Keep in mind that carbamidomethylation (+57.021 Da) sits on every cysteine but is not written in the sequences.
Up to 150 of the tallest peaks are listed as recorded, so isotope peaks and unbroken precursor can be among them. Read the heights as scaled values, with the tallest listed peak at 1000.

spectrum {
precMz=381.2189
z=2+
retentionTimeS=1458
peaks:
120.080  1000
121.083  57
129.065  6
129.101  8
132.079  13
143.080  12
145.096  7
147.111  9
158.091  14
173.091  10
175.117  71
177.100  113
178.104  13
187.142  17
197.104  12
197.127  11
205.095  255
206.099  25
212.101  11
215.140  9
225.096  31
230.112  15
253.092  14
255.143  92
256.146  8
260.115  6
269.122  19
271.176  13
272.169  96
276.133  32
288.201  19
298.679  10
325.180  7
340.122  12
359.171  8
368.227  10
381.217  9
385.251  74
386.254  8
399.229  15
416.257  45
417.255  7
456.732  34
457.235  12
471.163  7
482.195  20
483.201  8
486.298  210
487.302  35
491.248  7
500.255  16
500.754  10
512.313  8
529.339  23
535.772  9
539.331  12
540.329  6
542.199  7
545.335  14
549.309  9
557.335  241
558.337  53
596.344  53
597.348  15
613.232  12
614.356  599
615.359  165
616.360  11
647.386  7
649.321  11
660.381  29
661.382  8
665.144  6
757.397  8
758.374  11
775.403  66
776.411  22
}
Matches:
- FGATLPR (prob. 99%)
Calculated monoisotopic mass: 760.4232 Da; Precursor error: +0.1 ppm; Intensity explained: 83%; Observed mass: 760.423 Da; Order not fixed by the main ion series: none
Assigned peaks: 175.117 y(1)+; 272.169 y(2)+; 385.251 y(3)+; 486.298 y(4)+; 557.335 y(5)+; 614.356 y(6)+; 205.095 b(2)+; 276.133 b(3)+; 158.091 y(1)-NH3+; 255.143 y(2)-NH3+; 368.227 y(3)-NH3+; 596.344 y(6)-H2O+; 298.679 y(6)-H2O++; 359.171 b(4)-H2O+; 177.100 a(2)+; 381.217 precursor++; 129.065 internal GA; 145.096 internal AT-CO; 173.091 internal AT; 120.080 F immonium; 121.083 F immonium isotope; 178.104 a(2)+ isotope; 206.099 b(2)+ isotope; 256.146 y(2)-NH3+ isotope; 386.254 y(3)+ isotope; 487.302 y(4)+ isotope; 558.337 y(5)+ isotope; 597.348 y(6)-H2O+ isotope; 615.359 y(6)+ isotope; 616.360 y(6)+ 2nd isotope
Probably mixed in: AASHDMLQLR, 3+, precursor 381.20. Ions: 143.080 b(2)+; 230.112 b(3)+; 288.201 y(2)+; 416.257 y(3)+; 482.195 b(5)+; 529.339 y(4)+; 613.232 b(6)+; 660.381 y(5)+; 775.403 y(6)+

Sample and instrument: The enzyme used for digestion was trypsin. Peptides were fragmented with HCD and the spectra were recorded on Orbitrap Exploris 480.